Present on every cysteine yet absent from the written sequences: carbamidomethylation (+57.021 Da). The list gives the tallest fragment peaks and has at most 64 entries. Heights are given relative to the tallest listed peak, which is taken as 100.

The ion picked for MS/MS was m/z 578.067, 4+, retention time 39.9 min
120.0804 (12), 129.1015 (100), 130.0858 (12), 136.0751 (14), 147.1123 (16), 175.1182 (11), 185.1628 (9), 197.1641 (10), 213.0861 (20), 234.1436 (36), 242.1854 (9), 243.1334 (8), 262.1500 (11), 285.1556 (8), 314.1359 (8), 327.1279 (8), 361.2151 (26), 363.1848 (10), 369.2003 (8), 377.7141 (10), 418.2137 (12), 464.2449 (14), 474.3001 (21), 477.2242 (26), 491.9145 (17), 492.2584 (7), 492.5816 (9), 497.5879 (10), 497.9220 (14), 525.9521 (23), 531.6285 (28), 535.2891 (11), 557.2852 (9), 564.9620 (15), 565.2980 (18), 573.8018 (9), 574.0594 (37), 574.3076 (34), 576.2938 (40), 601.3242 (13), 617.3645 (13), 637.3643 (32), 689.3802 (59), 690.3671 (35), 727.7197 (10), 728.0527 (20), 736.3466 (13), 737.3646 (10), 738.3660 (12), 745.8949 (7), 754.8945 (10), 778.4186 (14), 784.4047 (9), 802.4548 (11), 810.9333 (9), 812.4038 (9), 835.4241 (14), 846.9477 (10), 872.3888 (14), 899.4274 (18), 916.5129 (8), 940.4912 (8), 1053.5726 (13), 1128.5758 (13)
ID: KLEFVHADIKPDNILVNESK
Match confidence: firm, 99%
Modified residues: none
Monoisotopic mass: 2308.2427 Da
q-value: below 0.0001
Source protein: Serine/threonine-protein kinase PRP4 homolog (prpf-4, Q19727)
Residues: 575-594
Precursor neutral mass: 2308.239 Da
Order not fixed by the main ion series: E3-V5, A7-D8, P11-D12
Marked peaks: F immonium 120.0804 | y1-H2O 129.1015 | y1-NH3 130.0858 | y1 147.1123 | y2 234.1436 | b2 242.1854 | int. PDN 327.1279 | y3 363.1848 | b6-NH3²⁺ 369.2003 | b6²⁺ 377.7141 | y4 477.2242 | y15³⁺ 564.9620 | y15³⁺ isotope 565.2980 | precursor-NH3⁴⁺ 573.8018 | y5 576.2938 | b5 617.3645 | y6 689.3802 | y19³⁺ 727.7197 | y19³⁺ isotope 728.0527 | b13-NH3²⁺ 745.8949 | y14²⁺ 778.4186 | y7 802.4548 | b14²⁺ 810.9333 | y15²⁺ 846.9477 | y8 916.5129 | b8 940.4912 | b9 1053.5726 | y10 1128.5758

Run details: The sample was sourced from Caenorhabditis elegans. enzyme=trypsin. MS instrument: Orbitrap Exploris 480 | fragmentation: HCD.